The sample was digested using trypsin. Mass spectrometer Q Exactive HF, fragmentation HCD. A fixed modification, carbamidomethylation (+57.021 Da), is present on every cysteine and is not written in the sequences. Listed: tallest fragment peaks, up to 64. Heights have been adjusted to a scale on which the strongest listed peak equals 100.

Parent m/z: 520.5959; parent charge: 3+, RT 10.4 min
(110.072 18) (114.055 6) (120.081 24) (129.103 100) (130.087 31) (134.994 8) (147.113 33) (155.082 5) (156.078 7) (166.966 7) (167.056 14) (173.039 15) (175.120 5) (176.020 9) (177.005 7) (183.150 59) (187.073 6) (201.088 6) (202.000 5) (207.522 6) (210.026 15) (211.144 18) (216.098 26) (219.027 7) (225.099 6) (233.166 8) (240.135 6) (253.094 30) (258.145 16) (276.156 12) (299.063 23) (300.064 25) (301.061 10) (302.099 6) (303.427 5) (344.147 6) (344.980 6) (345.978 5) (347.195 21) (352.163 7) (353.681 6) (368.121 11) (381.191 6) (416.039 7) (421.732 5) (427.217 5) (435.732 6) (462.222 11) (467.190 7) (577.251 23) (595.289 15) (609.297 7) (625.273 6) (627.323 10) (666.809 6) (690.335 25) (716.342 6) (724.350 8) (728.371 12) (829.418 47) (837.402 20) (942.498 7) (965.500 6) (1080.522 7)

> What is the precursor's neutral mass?
1558.766 Da, from (m/z − 1.00728) × 3.

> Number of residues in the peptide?
Peptide length = 13 residues.

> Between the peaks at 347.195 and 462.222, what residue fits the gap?
A difference of 115.027 is observed; it matches aspartate (D), residue mass 115.027.

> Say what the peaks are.
mz,ion
110.07,immonium H
120.08,immonium F
129.10,y1-H2O
130.09,y1-NH3
147.11,y1
211.14,b2-NH3
258.15,y2-H2O
276.16,y2
302.10,int DDA
344.15,int LDD
347.20,y3
352.16,int VDH
353.68,b6-NH3²⁺
368.12,int DHD
381.19,int HDK
427.22,b7-NH3²⁺
435.73,b7²⁺
462.22,y4
467.19,int VDHD
577.25,y5
595.29,b5
609.30,y10²⁺
666.81,y11²⁺
690.34,y6
716.34,y12²⁺
837.40,y7
965.50,y8
1080.52,y9

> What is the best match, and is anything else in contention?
{"KVDHDKFLDDAEK": "99%"}

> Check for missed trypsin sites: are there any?
No cut occurred after K1 and K6, so the count is 2.

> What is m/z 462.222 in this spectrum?
The peak at m/z 462.222 is y4: the last 4 residues (DAEK), charge 1+.